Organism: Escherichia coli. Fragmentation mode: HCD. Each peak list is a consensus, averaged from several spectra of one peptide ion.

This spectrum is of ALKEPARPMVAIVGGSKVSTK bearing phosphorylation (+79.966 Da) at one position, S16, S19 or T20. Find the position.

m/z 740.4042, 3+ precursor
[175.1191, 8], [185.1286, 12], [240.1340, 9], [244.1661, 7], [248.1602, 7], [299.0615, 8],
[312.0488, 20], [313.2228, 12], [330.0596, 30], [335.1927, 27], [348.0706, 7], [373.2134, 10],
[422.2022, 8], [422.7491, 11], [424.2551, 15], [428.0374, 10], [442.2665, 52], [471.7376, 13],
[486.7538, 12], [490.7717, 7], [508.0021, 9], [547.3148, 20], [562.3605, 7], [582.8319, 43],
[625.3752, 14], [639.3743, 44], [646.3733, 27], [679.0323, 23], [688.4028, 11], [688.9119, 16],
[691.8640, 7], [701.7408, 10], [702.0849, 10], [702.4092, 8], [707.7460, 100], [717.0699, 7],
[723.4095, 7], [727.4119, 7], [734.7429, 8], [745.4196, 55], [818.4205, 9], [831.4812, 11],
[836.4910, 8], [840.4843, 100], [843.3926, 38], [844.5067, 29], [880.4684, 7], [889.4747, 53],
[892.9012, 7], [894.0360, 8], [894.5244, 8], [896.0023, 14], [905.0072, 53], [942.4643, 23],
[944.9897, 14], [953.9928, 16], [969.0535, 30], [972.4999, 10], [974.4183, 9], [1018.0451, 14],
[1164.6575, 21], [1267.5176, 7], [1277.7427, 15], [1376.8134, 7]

Modification site S16, peptide ALKEPARPMVAIVGGS(+79.97)KVSTK. S16 accounts for y3 at 335.1927 and y5 at 562.3605, which S19 cannot do. Evidence: y2 at 248.1602, y3 at 335.1927 and y5 at 562.3605. Fits S16. Does not fit T20.

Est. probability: 98%
Fragment matches: 185.1286 -> b2; 248.1602 -> y2; 313.2228 -> b3; 335.1927 -> y3; 373.2134 -> y8-H3PO4++; 422.2022 -> y8++; 422.7491 -> y9-H3PO4++; 424.2551 -> b4-H2O; 442.2665 -> b4; 471.7376 -> y9++; 547.3148 -> b10++; 562.3605 -> y5; 582.8319 -> b11++; 639.3743 -> b12++; 679.0323 -> y19+++; 688.4028 -> y7-H3PO4; 688.9119 -> b13++; 707.7460 -> p-H3PO4+++; 745.4196 -> y8-H3PO4; 840.4843 -> y17-H3PO4++; 843.3926 -> y8; 880.4684 -> y17-H2O++; 889.4747 -> y17++; 905.0072 -> y18-H3PO4++; 942.4643 -> y9; 944.9897 -> y18-H2O++; 953.9928 -> y18++; 969.0535 -> y19-H3PO4++; 1018.0451 -> y19++; 1164.6575 -> b11; 1277.7427 -> b12; 1376.8134 -> b13